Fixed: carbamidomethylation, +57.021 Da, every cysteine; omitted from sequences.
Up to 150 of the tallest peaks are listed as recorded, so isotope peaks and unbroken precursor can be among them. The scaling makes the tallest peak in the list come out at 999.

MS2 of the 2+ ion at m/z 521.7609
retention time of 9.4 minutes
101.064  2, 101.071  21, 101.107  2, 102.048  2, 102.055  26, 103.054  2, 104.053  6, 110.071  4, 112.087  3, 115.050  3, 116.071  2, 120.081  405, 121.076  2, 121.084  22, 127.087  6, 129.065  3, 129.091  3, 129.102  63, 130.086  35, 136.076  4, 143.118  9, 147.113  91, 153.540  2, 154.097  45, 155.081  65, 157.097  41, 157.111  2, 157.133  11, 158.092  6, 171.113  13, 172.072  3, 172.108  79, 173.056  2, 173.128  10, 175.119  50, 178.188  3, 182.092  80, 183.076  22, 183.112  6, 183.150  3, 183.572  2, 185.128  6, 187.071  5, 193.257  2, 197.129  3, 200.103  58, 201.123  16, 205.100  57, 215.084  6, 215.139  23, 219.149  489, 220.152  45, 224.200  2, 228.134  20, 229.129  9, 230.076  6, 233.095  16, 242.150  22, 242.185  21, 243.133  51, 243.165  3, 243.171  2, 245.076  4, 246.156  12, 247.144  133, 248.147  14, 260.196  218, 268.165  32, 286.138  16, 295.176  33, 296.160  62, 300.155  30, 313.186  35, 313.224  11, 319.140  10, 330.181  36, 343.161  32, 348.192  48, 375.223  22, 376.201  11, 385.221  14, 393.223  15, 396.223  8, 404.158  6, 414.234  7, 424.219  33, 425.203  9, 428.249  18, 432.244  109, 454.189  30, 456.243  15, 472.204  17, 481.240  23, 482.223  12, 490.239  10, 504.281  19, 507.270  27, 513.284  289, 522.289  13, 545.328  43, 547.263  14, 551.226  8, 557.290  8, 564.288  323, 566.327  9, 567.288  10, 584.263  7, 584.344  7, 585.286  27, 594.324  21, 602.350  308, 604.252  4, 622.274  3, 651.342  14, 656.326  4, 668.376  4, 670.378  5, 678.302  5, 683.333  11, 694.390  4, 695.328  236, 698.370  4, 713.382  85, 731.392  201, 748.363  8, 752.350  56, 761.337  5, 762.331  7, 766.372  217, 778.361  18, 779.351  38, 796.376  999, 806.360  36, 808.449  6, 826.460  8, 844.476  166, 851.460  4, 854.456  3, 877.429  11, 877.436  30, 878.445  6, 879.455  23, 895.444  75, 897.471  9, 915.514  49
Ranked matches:
  FVTMGNFAR (confidence 99%)
Molecular formula: C47H71N13O12S
Theoretical neutral mass: 1041.5066 Da
Share of listed intensity explained: 49%
Backbone bonds with an ion: 8 of 8
Measured neutral mass: 1041.507 Da
Peak annotations: imm. M = 104.053, imm. R-NH3 = 112.087, imm. F = 120.081, imm. F 13C = 121.084, y1-NH3 = 158.092, internal GN = 172.072, internal VT-CO = 173.128, y1 = 175.119, internal VT-H2O = 183.112, internal VT = 201.123, internal TM-CO = 205.100, internal TM-H2O = 215.084, a2 = 219.149, a2 13C = 220.152, internal TM = 233.095, y2 = 246.156, b2 = 247.144, b2 13C = 248.147, internal GNF = 319.140, b3-H2O = 330.181, b3 = 348.192, y3-NH3 = 376.201, y3 = 393.223, internal TMGN = 404.158, y4-NH3 = 490.239, y4 = 507.270, y5-NH3 = 547.263, y5 = 564.288, y6-NH3 = 678.302, y6 = 695.328, y7-H2O = 778.361, b7-H2O = 779.351, y7 = 796.376, y8-H2O = 877.436, y8-H2O 13C = 878.445, y8 = 895.444

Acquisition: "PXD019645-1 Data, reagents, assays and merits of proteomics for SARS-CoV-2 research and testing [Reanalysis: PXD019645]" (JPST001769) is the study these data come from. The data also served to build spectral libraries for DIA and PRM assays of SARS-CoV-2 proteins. The proteins underwent trypsin digestion. Acquired on Orbitrap Fusion Lumos.